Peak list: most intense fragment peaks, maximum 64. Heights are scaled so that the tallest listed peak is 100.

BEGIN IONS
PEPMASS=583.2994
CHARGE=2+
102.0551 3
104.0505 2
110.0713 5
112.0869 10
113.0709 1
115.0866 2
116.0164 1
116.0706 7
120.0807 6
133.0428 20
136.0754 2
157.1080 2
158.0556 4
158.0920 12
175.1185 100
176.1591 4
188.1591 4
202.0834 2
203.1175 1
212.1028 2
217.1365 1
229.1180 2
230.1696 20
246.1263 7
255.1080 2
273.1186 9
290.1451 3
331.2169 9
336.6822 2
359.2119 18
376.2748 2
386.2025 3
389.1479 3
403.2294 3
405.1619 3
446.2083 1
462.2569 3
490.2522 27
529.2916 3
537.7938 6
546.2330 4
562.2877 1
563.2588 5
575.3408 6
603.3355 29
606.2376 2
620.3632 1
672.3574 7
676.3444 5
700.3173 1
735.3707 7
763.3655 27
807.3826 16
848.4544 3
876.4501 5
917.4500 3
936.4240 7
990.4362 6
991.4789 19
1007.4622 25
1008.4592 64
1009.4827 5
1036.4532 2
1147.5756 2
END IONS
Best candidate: (+229.16)-EMIC(+57.02)IDR (0.99)
Calculated monoisotopic mass: 1164.5834 Da; Precursor mass error: +0.7 ppm; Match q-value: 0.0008; Protein match: Uncharacterized protein (NEMVEDRAFT_v1g188642, A7SDW7); Protein positions: 362-368; Protein's organism: Nematostella vectensis; Neutral mass: 1164.584 Da; Residues whose order the peaks leave open: none
Ions assigned:
  102.06 imm. E
  104.05 imm. M
  112.09 imm. R-NH3
  133.04 imm. C(cam)
  157.11 y1-H2O
  158.09 y1-NH3
  175.12 y1
  229.12 int ID
  230.17 whole tag
  273.12 y2-NH3
  290.15 y2
  331.22 a1
  359.21 b1
  386.20 y3-NH3
  389.15 int C(+57.02)ID
  403.23 y3
  405.16 int MIC(+57.02)
  462.26 a2
  490.25 b2
  546.23 y4-NH3
  563.26 y4
  575.34 a3
  603.34 b3
  676.34 y5
  735.37 a4
  763.37 b4
  807.38 y6
  848.45 a5
  876.45 b5
  991.48 b6

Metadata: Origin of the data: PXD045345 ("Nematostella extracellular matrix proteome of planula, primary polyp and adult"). The sample under study is from Nematostella vectensis. Sample details: material: decellularized mesoglea (extracellular matrix). Enzyme: trypsin. The instrument was Q Exactive.